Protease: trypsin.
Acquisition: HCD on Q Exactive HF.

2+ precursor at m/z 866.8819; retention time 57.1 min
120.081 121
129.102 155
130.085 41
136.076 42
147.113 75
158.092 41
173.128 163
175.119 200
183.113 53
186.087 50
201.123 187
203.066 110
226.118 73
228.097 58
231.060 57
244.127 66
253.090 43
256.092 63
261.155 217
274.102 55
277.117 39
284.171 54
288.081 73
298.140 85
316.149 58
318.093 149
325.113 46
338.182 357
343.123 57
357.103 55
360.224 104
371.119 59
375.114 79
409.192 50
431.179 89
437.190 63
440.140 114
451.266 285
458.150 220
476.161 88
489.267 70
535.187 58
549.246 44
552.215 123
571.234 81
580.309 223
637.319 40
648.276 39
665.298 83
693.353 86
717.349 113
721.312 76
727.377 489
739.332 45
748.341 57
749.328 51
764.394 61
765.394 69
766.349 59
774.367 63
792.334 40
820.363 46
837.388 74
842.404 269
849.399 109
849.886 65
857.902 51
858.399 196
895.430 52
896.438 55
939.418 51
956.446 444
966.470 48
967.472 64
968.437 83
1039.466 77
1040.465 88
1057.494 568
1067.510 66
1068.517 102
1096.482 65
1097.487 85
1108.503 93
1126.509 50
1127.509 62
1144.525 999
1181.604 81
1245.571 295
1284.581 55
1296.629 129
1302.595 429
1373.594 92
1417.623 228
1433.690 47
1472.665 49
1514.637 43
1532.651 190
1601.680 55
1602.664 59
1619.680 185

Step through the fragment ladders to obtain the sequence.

The neutral mass calculated from the precursor m/z 866.8819 and charge 2+ is 1731.749 Da.

In the y series, reading runs from the C-terminus and begins at water plus a proton (19.018):
y1 175.119: +156.101 = R
y2 338.182: +163.063 = Y
y3 451.266: +113.084 = L/I
y4 580.309: +129.043 = E
y5 727.377: +147.068 = F
y6 842.404: +115.027 = D
y7 956.446: +114.042 = N
y8 1057.494: +101.048 = T
y9 1144.525: +87.031 = S
y10 1245.571: +101.046 = T
y11 1302.595: +57.024 = G
y12 1417.623: +115.028 = D
y13 1532.651: +115.028 = D
y14 1619.680: +87.029 = S
Last y -> MH+ (whole peptide): 113.08 = L/I

b-ion series, N-terminus onward, starting at 1.007 (a proton):
b2 201.123: +200.116 = maybe L/I + S, or T + V; order not shown
b3 316.149: +115.026 = D
b4 431.179: +115.030 = D

Match: ISDDGTSTNDFEIYR, calculated mass 1731.759 Da. The ladders do not distinguish L from I.

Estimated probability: 99%
Peaks accounted for: 175.119 y1+, 338.182 y2+, 451.266 y3+, 580.309 y4+, 727.377 y5+, 842.404 y6+, 956.446 y7+, 1057.494 y8+, 1144.525 y9+, 1245.571 y10+, 1302.595 y11+, 1417.623 y12+, 1532.651 y13+, 1619.680 y14+, 201.123 b2+, 316.149 b3+, 431.179 b4+, 158.092 y1-NH3+, 939.418 y7-NH3+, 1040.465 y8-NH3+, 1126.509 y9-H2O+, 1127.509 y9-NH3+, 1284.581 y11-H2O+, 1514.637 y13-H2O+, 1601.680 y14-H2O+, 1602.664 y14-NH3+, 183.113 b2-H2O+, 298.140 b3-H2O+, 571.234 b6-H2O+, 173.128 a2+, 203.066 int SD, 231.060 int DD, 256.092 int DGT-H2O, 274.102 int DGT, 277.117 int FE, 288.081 int DDG, 318.093 int SDD, 375.114 int SDDG, 120.081 immonium F, 136.076 immonium Y